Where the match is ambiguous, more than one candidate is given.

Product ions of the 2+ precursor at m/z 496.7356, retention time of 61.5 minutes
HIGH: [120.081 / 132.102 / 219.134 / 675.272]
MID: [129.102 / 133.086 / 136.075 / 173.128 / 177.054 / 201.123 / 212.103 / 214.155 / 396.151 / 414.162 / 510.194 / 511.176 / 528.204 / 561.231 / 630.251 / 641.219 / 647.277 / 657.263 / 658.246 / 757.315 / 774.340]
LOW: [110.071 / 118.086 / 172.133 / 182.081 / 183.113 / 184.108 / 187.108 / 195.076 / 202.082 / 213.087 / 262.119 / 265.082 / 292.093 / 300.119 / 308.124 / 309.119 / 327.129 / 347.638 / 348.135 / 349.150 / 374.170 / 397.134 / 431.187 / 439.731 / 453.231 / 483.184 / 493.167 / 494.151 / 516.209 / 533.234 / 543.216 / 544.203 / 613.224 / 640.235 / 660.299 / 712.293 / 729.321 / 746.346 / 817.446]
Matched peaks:
m/z 219.134: y2
m/z 132.102: y1
m/z 675.272: b6
m/z 120.081: imm F
m/z 528.204: b5
m/z 658.246: b6-NH3
m/z 647.277: a6
m/z 414.162: b4
m/z 201.123: y2-H2O
m/z 510.194: b5-H2O
m/z 561.231: int(PDSNF)
m/z 511.176: b5-NH3
m/z 212.103: b2
m/z 774.340: b7
m/z 657.263: b6-H2O
m/z 396.151: b4-H2O
m/z 757.315: b7-NH3
m/z 300.119: int(PDS)
m/z 213.087: int(PD)
m/z 187.108: int(VS)
m/z 349.150: int(SNF)
m/z 397.134: b4-NH3
m/z 309.119: b3-H2O
m/z 660.299: int(PDSNFV)
m/z 746.346: a7
m/z 195.076: b2-NH3
m/z 327.129: b3
m/z 262.119: int(NF)
m/z 184.108: a2
m/z 202.082: int(SN)
Proposed peptides:
1. NPDSNFVSL [almost certain]
Modified residues: none | Chemical formula: C43H65N11O16 | Theoretical neutral mass: 991.4611 Da | Matched intensity: 72% | Bonds covered: 7 of 8 | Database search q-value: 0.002 | Organism: Homo sapiens | Precursor neutral mass: 991.457 Da | Stretches of unproven order: N1-P2

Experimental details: Organism: Homo sapiens. The study tests how the acetonitrile concentration used to elute MHC class I ligands from C18 cartridges changes which ligands are recovered, including modified peptides and allele-specific ligands. Immunoprecipitated MHC eluates from one cell line lysate were split and eluted with 5%, 20%, 35%, 50% acetonitrile or a sequential mix. The data also support a new MHC class I ligand prediction algorithm. Peptides analyzed as is, no protease digest. Spectra were acquired by HCD fragmentation; the instrument was Q Exactive.